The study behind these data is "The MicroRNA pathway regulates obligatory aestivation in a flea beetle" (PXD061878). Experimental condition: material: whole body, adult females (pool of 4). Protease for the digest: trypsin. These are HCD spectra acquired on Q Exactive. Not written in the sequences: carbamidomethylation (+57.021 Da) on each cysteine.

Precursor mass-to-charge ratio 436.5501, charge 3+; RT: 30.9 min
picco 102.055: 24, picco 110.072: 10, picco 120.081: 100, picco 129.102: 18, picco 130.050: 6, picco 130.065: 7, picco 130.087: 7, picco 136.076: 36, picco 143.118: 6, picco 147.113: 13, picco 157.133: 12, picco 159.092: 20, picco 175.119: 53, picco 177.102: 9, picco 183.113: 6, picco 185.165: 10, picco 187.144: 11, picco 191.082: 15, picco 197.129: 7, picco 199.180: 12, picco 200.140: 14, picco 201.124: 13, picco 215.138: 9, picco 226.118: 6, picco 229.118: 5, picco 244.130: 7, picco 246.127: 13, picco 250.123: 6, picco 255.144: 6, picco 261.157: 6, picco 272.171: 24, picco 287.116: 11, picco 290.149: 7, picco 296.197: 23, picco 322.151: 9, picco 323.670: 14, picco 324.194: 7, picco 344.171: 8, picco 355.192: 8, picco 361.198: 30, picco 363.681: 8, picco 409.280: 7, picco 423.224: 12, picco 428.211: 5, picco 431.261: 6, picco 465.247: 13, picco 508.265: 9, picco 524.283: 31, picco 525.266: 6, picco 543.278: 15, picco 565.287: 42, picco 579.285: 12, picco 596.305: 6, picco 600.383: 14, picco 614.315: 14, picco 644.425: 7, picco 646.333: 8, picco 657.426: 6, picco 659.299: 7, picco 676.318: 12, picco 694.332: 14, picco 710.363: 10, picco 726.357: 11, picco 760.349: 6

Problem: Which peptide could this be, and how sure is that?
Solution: KDIEGAEGFWR
Match probability: 99%
Close rivals: n/a

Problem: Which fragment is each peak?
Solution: 102.055 E immonium; 120.081 F immonium; 159.092 W immonium; 175.119 y1; 226.118 b2-H2O; 244.130 b2; 246.127 y3-NH3 2+; 344.171 y2-NH3; 361.198 y2; 508.265 y3; 525.266 b5-H2O; 543.278 b5; 565.287 y4; 596.305 b6-H2O; 614.315 b6; 676.318 y5-H2O; 694.332 y5

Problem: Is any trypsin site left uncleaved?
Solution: n = 1; after K1.